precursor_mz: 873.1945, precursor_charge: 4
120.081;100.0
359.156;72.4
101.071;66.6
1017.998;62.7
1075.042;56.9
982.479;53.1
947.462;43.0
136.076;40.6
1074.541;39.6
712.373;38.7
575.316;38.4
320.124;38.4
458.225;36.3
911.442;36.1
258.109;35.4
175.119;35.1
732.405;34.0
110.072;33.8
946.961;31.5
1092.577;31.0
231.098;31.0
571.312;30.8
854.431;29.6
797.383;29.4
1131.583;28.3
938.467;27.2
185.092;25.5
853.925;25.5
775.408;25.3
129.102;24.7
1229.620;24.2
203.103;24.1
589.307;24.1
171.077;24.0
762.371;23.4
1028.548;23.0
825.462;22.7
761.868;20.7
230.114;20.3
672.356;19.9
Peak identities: 101.071 = imm Q | 110.072 = imm H | 175.119 = y1 | 203.103 = a2 | 230.114 = int(TQ) | 231.098 = b2 | 258.109 = int(EQ) | 359.156 = b3 | 458.225 = b4 | 571.312 = b5 | 575.316 = y5 | 672.356 = b6 | 712.373 = y6 | 761.868 = y13^2+ | 762.371 = y13^2+ isotope | 797.383 = y14^2+ | 825.462 = y7 | 853.925 = y15^2+ | 854.431 = y15^2+ isotope | 911.442 = y16^2+ | 946.961 = y17^2+ | 947.462 = y17^2+ isotope | 982.479 = y18^2+ | 1017.998 = y19^2+ | 1074.541 = y20^2+ | 1075.042 = y20^2+ isotope
Likeliest peptide: TEQVLTTQAQEILAAADLATDDTHQLHGTIER, secure
Molecular formula: C147H241N43O55
Monoisotopic mass: 3488.7383 Da
Bond coverage: 17 of 31
Protein's organism: Drosophila melanogaster

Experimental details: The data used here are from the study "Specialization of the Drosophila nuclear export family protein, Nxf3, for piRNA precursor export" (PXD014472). The specimen is from Drosophila melanogaster. Sample conditions: strain: w1118; material: ovary; genotype: wild type (control); time: 3-5 days old; treatment: Nxf3 immunoprecipitation; extract: anti-Nxf3 immunoprecipitate, on-bead trypsin digest. The proteins underwent trypsin digestion. Recorded with HCD fragmentation (instrument: Q Exactive HF).